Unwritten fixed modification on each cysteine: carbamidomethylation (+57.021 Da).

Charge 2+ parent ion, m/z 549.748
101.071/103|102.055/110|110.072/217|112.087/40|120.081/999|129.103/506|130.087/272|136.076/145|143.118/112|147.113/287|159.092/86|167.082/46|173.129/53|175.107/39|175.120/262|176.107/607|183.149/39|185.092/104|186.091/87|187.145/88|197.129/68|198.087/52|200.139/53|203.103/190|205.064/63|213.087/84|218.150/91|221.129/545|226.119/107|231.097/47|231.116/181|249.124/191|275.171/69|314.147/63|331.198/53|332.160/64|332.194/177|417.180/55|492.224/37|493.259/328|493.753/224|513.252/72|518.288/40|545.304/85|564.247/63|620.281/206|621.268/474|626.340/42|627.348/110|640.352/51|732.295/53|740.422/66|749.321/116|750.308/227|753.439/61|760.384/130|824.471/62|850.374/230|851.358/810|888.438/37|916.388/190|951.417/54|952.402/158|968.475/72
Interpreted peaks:
E immonium: 102.055
F immonium: 120.081
y1-H2O: 129.103
y1-NH3: 130.087
y1: 147.113
y2-H2O: 200.139
y2: 218.150
a2: 221.129
b2-H2O: 231.116
b2: 249.124
y3: 275.171
b3-H2O: 332.160
y4: 332.194
y9-NH3(2+): 417.180
y5: 492.224
y7: 620.281
y8-NH3: 732.295
y8: 749.321
y9: 850.374
y10: 951.417
Ranking:
- FTTEGACGGAK (99%)
PTMs: only the fixed ones
Calculated monoisotopic mass: 1097.4812 Da
Explained intensity: 42%
Cleavages seen: 9 of 10
Organism: Trypanosoma brucei
Stretches of unproven order: G5-A6

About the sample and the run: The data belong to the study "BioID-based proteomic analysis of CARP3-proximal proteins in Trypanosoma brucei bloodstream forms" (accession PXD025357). Species sampled: Trypanosoma brucei. Sample details: material: cells; time: bloodstream form. Proteins were digested with trypsin. Instrument: Q Exactive. Fragments with a clear isotope pattern were recalculated as singly charged ions.